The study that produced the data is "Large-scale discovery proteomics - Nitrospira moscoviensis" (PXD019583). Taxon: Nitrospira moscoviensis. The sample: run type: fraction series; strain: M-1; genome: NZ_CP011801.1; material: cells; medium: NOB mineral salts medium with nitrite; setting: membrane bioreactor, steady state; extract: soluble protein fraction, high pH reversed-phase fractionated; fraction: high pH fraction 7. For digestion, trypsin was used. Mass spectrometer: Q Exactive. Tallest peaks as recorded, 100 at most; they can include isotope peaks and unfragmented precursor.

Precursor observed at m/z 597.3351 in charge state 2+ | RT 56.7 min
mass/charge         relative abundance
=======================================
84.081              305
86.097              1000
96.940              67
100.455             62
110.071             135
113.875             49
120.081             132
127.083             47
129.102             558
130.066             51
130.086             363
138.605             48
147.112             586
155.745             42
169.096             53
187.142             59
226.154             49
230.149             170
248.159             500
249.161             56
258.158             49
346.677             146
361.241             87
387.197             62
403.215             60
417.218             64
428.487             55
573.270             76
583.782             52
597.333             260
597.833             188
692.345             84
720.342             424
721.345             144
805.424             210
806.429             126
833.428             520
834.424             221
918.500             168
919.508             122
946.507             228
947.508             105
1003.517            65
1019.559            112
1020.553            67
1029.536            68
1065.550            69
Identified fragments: K-NH3 immonium at 84.08, L/I immonium at 86.10, F immonium at 120.08, y1-H2O at 129.10, y1-NH3 at 130.09, y1 at 147.11, y2-H2O at 230.15, y2 at 248.16, y2+i at 249.16, b2 at 258.16, y3 at 361.24, b3 at 387.20, b6²⁺ at 417.22, b4 at 573.27, precursor²⁺ at 597.33, precursor²⁺+i at 597.83, a5 at 692.35, b5 at 720.34, b5+i at 721.35, b6 at 833.43, b6+i at 834.42, y7-H2O at 918.50, y7-H2O+i at 919.51, b7 at 946.51, b7+i at 947.51, b8-H2O at 1029.54
Peptide candidates:
1. TREWFLLTK: almost certain, 99%
Mods: none; Elemental formula: C57H88N14O14; Mass error: -4.0 ppm; Matched intensity: 80%; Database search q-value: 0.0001; Protein's organism: Nitrospira moscoviensis; Order taken from the database: T1-R2